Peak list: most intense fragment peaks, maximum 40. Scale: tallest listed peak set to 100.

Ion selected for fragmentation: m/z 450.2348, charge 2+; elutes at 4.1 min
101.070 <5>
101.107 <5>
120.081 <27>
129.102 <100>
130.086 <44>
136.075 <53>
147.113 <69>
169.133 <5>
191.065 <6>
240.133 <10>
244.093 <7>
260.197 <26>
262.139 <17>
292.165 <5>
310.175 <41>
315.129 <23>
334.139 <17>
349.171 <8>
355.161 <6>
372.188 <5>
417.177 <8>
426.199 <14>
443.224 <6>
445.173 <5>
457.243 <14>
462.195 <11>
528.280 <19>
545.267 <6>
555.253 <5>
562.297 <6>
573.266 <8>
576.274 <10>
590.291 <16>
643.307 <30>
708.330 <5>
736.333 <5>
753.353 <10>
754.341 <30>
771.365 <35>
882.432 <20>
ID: KQDAFYK
Confidence: confident
Elemental formula: C42H62N10O12
Mass error: +0.2 ppm
Intensity explained: 84%
Cleavages seen: 6 of 6
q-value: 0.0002
Order not shown by the fragments: none
Peaks accounted for:
101.070 <5> imm(Q)
101.107 <5> a_1
120.081 <27> imm(F)
129.102 <100> y_1-18
130.086 <44> y_1-17
136.075 <53> imm(Y)
147.113 <69> y_1
169.133 <5> ?
191.065 <6> ?
240.133 <10> b_2-17
244.093 <7> QD internal
260.197 <26> ?
262.139 <17> ?
292.165 <5> y_2-18
310.175 <41> y_2
315.129 <23> QDA internal
334.139 <17> DAF internal
349.171 <8> ?
355.161 <6> b_3-17
372.188 <5> b_3
417.177 <8> ?
426.199 <14> b_4-17
443.224 <6> b_4
445.173 <5> ?
457.243 <14> y_3
462.195 <11> QDAF internal
528.280 <19> y_4
545.267 <6> ?
555.253 <5> ?
562.297 <6> a_5
573.266 <8> b_5-17
576.274 <10> ?
590.291 <16> b_5
643.307 <30> y_5
708.330 <5> ?
736.333 <5> b_6-17
753.353 <10> b_6
754.341 <30> y_6-17
771.365 <35> y_6
882.432 <20> ?

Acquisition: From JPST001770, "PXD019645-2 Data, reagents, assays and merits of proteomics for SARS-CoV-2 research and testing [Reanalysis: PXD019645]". Proteins were proteolysed with trypsin. MS/MS acquired on Orbitrap Fusion Lumos.